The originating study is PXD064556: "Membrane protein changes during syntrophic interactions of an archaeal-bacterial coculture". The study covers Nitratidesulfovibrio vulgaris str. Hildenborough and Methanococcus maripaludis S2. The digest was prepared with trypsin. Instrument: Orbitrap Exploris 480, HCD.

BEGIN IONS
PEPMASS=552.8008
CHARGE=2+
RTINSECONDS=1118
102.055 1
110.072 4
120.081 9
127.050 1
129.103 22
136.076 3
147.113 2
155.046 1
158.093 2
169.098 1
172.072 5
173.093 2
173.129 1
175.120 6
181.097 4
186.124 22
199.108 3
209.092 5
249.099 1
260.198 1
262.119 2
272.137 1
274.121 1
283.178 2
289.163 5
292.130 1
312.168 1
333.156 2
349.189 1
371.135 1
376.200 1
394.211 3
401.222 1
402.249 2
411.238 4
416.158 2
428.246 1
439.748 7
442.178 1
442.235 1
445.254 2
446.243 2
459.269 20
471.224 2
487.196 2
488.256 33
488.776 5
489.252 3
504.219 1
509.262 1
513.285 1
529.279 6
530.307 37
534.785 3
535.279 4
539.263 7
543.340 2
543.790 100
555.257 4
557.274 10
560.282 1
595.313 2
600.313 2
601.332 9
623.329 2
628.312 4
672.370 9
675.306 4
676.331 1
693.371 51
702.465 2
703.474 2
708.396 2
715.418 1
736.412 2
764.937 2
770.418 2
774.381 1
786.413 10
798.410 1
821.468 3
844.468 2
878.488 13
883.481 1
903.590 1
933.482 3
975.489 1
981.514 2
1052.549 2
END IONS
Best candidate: EPGKYAGLGGR 99%
Molecular formula: C48H77N15O15 | Error: +13.3 ppm | Matched intensity: 60% | Cleavages seen: 8 of 10 | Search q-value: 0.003 | Source protein: Aldehyde:ferredoxin oxidoreductase, tungsten-containing (aor, Q72CV4) | Species: Nitratidesulfovibrio vulgaris | Peptide ends: one end was not made by the enzyme
Identified fragments:
a1: 102.055
immonium Y: 136.076
y1-17: 158.093
y1: 175.120
internal GK: 186.124
a2: 199.108
b2-18: 209.092
y3-17: 272.137
internal PGK: 283.178
y3: 289.163
internal YAG: 292.130
internal GKY: 349.189
b4-18: 394.211
y4: 402.249
y8^2+: 411.238
y9^2+: 439.748
internal PGKY: 446.243
y5: 459.269
y6-17: 513.285
y6: 530.307
prec-18^2+: 543.790
b5-18: 557.274
b6-18: 628.312
y7: 693.371
b8-18: 798.410
y8: 821.468
y9: 878.488